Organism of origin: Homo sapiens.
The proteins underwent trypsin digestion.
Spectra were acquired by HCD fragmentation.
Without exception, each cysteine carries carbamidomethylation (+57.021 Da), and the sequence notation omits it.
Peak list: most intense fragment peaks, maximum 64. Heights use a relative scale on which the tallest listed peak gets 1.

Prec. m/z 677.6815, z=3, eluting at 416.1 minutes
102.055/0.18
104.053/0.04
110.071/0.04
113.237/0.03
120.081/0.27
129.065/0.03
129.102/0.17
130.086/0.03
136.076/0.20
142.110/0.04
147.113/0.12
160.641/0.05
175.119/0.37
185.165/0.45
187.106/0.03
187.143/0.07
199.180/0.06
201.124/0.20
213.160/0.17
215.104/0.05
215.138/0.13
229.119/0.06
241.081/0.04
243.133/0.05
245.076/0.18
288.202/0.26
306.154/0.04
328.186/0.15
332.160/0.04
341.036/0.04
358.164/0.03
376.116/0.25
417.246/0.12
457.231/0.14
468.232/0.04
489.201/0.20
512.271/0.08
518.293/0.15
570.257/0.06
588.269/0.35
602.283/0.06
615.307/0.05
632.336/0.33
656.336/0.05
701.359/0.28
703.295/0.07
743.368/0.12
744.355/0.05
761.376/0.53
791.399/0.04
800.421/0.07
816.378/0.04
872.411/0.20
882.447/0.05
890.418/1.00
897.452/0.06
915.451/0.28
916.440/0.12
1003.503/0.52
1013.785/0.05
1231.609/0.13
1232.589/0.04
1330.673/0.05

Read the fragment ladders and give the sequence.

The 3+ precursor at m/z 677.6815 corresponds to a neutral mass of 2030.023 Da.

y series (read from the C-terminus; start 19.018, water plus a proton):
y1 175.119: +156.101 = R
y2 288.202: +113.083 = L/I
y3 417.246: +129.044 = E
y4 518.293: +101.047 = T
y5 632.336: +114.043 = N
y6 761.376: +129.040 = E
y7 890.418: +129.042 = E
y8 1003.503: +113.085 = L/I
y10 1231.609: +228.106 = a gap consistent with D + L/I, or E + V, or M + P
y11 1330.673: +99.064 = V
Going from the last y ion to the whole peptide (MH+): 700.36 = a gap of unknown composition

With a proton (1.007) as the starting point, the b ladder from the N-terminus reads:
b2 213.160: +212.153 = a gap consistent with L/I + V
b3 328.186: +115.026 = D
b4 457.231: +129.045 = E
b5 588.269: +131.038 = M
b6 701.359: +113.090 = L/I
b7 800.421: +99.062 = V
b8 915.451: +115.030 = D

b 915.451 plus y 1003.503 differs from the neutral mass plus two protons by 113.08 = L/I

Result: [212.153 Da]DEMLVDLLEENTELR, incomplete where a mass is shown. Leu and Ile weigh the same, so both are written L.

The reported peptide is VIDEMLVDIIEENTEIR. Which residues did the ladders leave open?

The gap of 212.153 is VI, calculated 212.152.
Its calculated mass is 2030.024 Da, and the precursor gives 2030.023.

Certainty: 99%
Assigned peaks:
E immonium 102.055
M immonium 104.053
y1 175.119
a2 185.165
int VD-CO 187.106
int ID-CO 201.124
b2 213.160
int VD 215.104
int IE-CO 215.138
int ID 229.119
int IE 243.133
int DE 245.076
y2 288.202
b3 328.186
int DEM 376.116
y3 417.246
b4 457.231
int IDEM 489.201
y4 518.293
b5-H2O 570.257
b5 588.269
y5-NH3 615.307
y5 632.336
b6 701.359
y6-H2O 743.368
y6-NH3 744.355
y6 761.376
b7 800.421
y7-H2O 872.411
y7 890.418
b8 915.451
y8 1003.503
y10 1231.609
y11 1330.673